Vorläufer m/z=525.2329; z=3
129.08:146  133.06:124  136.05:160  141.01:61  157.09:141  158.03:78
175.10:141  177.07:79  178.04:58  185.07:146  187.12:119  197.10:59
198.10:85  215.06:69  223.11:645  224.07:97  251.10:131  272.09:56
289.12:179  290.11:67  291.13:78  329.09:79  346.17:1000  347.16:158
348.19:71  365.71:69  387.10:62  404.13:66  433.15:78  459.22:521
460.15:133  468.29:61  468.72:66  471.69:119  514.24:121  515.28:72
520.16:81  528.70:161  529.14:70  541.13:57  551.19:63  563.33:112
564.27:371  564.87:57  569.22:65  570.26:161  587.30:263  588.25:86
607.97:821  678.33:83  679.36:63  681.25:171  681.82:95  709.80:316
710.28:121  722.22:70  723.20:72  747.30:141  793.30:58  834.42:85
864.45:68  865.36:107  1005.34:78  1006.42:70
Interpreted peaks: imm. Y = 136.05, y1-H2O = 157.09, y1 = 175.10, y2-NH3 = 215.06, a2 = 223.11, b2 = 251.10, y3-NH3 = 272.09, y3 = 289.12, y4-NH3 = 329.09, y4 = 346.17, b5-H2O = 404.13, y5 = 459.22, y5 M+1 = 460.15, b6-H2O = 551.19, b6 = 569.22, y6-NH3 = 570.26, y6 = 587.30, y6 M+1 = 588.25, b9-H2O = 722.22, y7 = 747.30, y8 = 834.42, y11 = 1005.34
First choice: SYGGGFGGGSC[+57.0215]QLGGGR
Match probability: 0.99
Formula: C64H96N22O23S; Matched intensity: 46%; Backbone bonds with an ion: 9 of 16; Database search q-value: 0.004; From protein: Keratin, type I cytoskeletal 13 (KRT13, P13646); Termini: one end was not made by the enzyme; Stretches of unproven order: S1-Y2, G3-F6

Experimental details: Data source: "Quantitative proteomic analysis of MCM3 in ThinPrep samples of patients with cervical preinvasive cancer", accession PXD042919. Species: Homo sapiens. The peptides result from digestion with trypsin. MS2 resolution: low (0.5 m/z tolerance).